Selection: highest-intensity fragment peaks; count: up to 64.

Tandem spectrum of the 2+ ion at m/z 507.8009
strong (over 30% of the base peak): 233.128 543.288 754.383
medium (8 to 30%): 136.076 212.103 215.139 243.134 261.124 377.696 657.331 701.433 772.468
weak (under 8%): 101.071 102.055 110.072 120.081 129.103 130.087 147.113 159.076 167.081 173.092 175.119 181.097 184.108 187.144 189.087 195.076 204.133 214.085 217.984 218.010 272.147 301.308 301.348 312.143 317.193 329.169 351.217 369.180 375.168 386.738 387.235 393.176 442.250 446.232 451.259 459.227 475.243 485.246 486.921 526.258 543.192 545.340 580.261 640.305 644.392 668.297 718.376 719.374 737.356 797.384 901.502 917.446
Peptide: LEAGVERIK (almost certain)
Modifications: none
Formula: C44H79N13O14
Precursor error: +0.3 ppm
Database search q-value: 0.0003
Taxon: Mus musculus
Measured neutral mass: 1013.587 Da
Labelled peaks: y7 772.468 | a2 215.139 | b2 243.134 | y6 701.433 | y8 901.502 | y1-H2O 129.103 | y1 147.113 | y7++ 386.738 | y1-NH3 130.087 | y4 545.340 | y8-H2O++ 442.250 | y8++ 451.259 | immonium E 102.055 | y6++ 351.217

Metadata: The sample comes from Mus musculus. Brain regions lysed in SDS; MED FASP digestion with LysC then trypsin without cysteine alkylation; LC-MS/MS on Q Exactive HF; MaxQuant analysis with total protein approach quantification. Conditions of this sample: strain: C57BL/10J; extract: SDS lysate, MED FASP LysC and trypsin digest. The sample was digested using trypsin. For these measurements the instrument was Q Exactive HF and fragmentation was done by HCD.